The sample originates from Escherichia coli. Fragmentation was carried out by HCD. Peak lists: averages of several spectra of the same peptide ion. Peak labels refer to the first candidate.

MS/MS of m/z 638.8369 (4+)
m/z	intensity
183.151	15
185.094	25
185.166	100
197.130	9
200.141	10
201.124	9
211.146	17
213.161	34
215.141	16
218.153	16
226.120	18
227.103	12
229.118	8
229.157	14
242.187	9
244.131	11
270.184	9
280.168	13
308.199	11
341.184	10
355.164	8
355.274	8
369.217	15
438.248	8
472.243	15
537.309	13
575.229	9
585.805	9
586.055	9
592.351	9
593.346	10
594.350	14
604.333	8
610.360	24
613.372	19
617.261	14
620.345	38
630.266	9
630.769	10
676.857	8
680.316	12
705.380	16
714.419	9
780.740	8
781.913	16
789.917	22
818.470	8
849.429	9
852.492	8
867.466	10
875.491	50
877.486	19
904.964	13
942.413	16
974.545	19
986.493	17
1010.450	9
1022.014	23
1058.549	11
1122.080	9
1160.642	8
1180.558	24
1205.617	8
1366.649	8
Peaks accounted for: y2 +AK (218.153), y5 +EKE (604.333), y6 +T (705.380), y7 +L (818.470), y8 +G (875.491), y8++ (438.248), y10 +WV (1160.642), y14++ (789.917), y16++ +TE (904.964), y17++ +Y (986.493), y18++ +A (1022.014), y20++ +SI (1122.080), y21+++ +P (780.740), y21++++ (585.805), b2 +VI (213.161), y2-H2O (200.141), y2-NH3 (201.124), a2 (185.166), int. VGL (270.184), int. PSIA (369.217), y21++++ isotope (586.055)
Leading candidate: VIPSIAYTEPEVAWVGLTEKEAK plus a sodium ion in place of a proton (+21.982 Da), site not determined
Match probability: 99%
Organism: Escherichia coli